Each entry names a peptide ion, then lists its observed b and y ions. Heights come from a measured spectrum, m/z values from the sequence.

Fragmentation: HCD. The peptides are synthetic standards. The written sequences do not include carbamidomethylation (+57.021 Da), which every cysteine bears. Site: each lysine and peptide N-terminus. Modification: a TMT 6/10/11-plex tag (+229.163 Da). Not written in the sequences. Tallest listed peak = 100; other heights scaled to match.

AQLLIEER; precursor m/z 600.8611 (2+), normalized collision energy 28
175.119=66 "y1"
301.207=22 "b1"
304.162=100 "y2"
429.266=34 "b2"
433.204=6 "y3"
542.350=53 "b3"
546.288=6 "y4"
655.434=80 "b4"
659.372=10 "y5"
768.518=45 "b5"
772.456=12 "y6"
897.561=62 "b6"
900.515=18 "y7"
1026.603=23 "b7"

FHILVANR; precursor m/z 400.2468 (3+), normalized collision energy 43
175.119=35 "y1"
257.652=7 "b2++"
289.162=5 "y2"
360.199=17 "y3"
377.239=100 "b1"
459.267=25 "y4"
514.298=51 "b2"
572.352=17 "y5"
627.382=3 "b3"
685.436=2 "y6"

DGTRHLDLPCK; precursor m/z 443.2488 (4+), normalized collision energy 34
317.183=25 "y3++"
330.187=2 "b4++"
342.184=24 "b7+++"
345.197=2 "b1"
376.276=20 "y1"
379.879=1 "b8+++"
398.717=6 "b5++"
412.230=1 "b9+++"
455.259=3 "b6++"
512.772=100 "b7++"
536.306=25 "y2"
569.314=21 "b8++"
633.359=9 "y3"
634.361=2 "y8++"

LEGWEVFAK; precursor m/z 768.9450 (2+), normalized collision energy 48
343.254=100 "b1"
376.276=65 "y1"
447.313=46 "y2"
472.297=79 "b2"
529.318=69 "b3"
594.381=31 "y3"
693.450=13 "y4"
715.398=39 "b4"
822.492=4 "y5"
844.440=66 "b5"
943.509=13 "b6"
1008.572=1 "y6"
1065.593=2 "y7"
1090.577=4 "b7"

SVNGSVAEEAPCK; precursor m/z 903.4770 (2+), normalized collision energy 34
317.202=31 "b1"
376.276=31 "y1"
416.271=20 "b2"
530.314=18 "b3"
536.306=6 "y2"
587.335=10 "b4"
633.359=100 "y3"
674.367=29 "b5"
704.396=43 "y4"
773.435=24 "b6"
833.439=21 "y5"
844.473=20 "b7"
962.481=13 "y6"
973.515=20 "b8"
1033.519=19 "y7"
1102.558=31 "b9"
1132.587=4 "y8"
1173.595=24 "b10"
1276.641=5 "y10"
1390.683=5 "y11"
1430.678=4 "b12"

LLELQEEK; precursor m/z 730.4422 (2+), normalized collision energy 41
343.254=98 "b1"
376.276=47 "y1"
456.338=48 "b2"
505.318=32 "y2"
585.381=100 "b3"
634.361=28 "y3"
698.465=30 "b4"
762.419=21 "y4"
826.524=24 "b5"
875.504=23 "y5"
955.566=16 "b6"
1004.546=15 "y6"
1084.609=9 "b7"
1117.630=16 "y7"

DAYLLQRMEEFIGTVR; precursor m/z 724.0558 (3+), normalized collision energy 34
175.119=100 "y1"
274.187=9 "y2"
345.197=31 "b1"
416.234=15 "b2"
432.257=27 "y4"
545.316=48 "b7++"
579.298=29 "b3"
619.322=6 "y10++"
675.358=42 "b9++"
683.351=6 "y11++"
692.409=86 "y6"
739.879=61 "b10++"
796.435=6 "y13++"
805.466=29 "b5"
813.413=37 "b11++"
821.452=27 "y7"
869.955=19 "b12++"
898.466=20 "b13++"
913.485=33 "y15++"
933.524=7 "b6"
948.990=26 "b14++"
950.494=15 "y8"
1081.535=18 "y9"

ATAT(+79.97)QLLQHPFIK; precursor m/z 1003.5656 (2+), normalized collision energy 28
301.207=9 "b1"
376.276=40 "y1"
402.255=7 "b2"
473.292=14 "b3"
489.360=9 "y2"
636.428=4 "y3"
654.306=6 "b4"
733.481=100 "y4"
815.931=4 "b12++"
870.540=31 "y5"
895.449=15 "b6"
998.598=15 "y6"
1008.533=14 "b7"
1111.682=15 "y7"
1136.591=16 "b8"
1224.767=9 "y8"
1273.650=20 "b9"
1352.825=18 "y9"
1630.856=6 "b12"

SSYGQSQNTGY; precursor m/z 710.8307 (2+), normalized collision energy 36
182.081=19 "y1"
239.103=12 "y2"
317.202=10 "b1"
340.150=4 "y3"
404.234=26 "b2"
567.298=52 "b3"
624.319=53 "b4"
752.378=100 "b5"
839.410=51 "b6"
967.468=39 "b7"
1081.511=22 "b8"

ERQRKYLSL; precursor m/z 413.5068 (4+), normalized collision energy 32
132.102=100 "y1"
219.134=88 "y2"
258.161=53 "b2++"
267.163=15 "b4+++"
322.190=6 "b3++"
386.249=29 "b5+++"
400.240=9 "b4++"
431.605=59 "y8+++"
440.603=47 "b6+++"
478.298=47 "b7+++"
504.824=9 "y6++"
507.309=35 "b8+++"
515.314=3 "b2"
568.853=26 "y7++"
643.372=6 "b3"
852.539=3 "y5"